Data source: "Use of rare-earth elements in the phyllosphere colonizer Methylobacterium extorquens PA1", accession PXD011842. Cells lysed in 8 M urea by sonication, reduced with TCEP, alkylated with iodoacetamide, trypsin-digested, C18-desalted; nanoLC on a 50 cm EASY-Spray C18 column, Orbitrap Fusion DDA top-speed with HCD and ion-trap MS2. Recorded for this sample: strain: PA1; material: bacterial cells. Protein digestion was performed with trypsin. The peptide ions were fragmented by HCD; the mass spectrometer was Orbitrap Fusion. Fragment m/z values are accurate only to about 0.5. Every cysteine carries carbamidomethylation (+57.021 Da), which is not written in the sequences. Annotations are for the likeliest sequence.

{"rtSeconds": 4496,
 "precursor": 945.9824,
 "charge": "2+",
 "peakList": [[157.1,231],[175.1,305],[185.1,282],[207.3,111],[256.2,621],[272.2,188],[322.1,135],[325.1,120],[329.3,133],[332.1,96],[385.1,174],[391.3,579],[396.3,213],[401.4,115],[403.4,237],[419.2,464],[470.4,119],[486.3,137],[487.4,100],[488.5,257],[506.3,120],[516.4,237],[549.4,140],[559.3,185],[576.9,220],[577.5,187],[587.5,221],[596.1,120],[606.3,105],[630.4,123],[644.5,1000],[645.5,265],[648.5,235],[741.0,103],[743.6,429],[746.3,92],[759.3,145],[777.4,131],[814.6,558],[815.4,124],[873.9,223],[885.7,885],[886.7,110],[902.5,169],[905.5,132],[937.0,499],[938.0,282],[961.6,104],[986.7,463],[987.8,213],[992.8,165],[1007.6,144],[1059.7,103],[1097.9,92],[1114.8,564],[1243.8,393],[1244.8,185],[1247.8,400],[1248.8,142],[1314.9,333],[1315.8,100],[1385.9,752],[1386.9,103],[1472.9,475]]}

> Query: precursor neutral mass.
The calculation (m/z − 1.00728) × 2 returns 1889.950 Da.

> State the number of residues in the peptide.
Length: 19 residues.

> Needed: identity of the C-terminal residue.
It is arginine (R).

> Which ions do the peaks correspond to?
* 157.1 = a2 or y1-18
* 175.1 = y1
* 185.1 = b2
* 256.2 = b3
* 272.2 = y2-18
* 391.3 = a4
* 401.4 = b4-18
* 403.4 = y3
* 419.2 = b4
* 488.5 = b5-18
* 506.3 = b5
* 516.4 = y4
* 549.4 = a6
* 559.3 = b6-18
* 577.5 = b6
* 587.5 = y5
* 630.4 = b7-18
* 644.5 = y6
* 645.5 = y6 isotope
* 648.5 = b7
* 743.6 = y7
* 777.4 = b8
* 814.6 = y8
* 815.4 = y8 isotope
* 885.7 = y9
* 886.7 = y9 isotope
* 902.5 = y18(2+)
* 905.5 = b9
* 937.0 = precursor-18(2+)
* 986.7 = y10
* 987.8 = y10 isotope
* 1059.7 = b11-18
* 1114.8 = y11
* 1243.8 = y12
* 1244.8 = y12 isotope
* 1247.8 = b13
* 1248.8 = b13 isotope
* 1314.9 = y13
* 1315.8 = y13 isotope
* 1385.9 = y14
* 1386.9 = y14 isotope
* 1472.9 = y15

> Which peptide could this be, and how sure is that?
1. SPAYSAAEQTAAVGALLDR, 99%

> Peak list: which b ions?
b2, b3, b4, b5, b6, b7, b8, b9 and b13.

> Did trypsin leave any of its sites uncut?
It has none.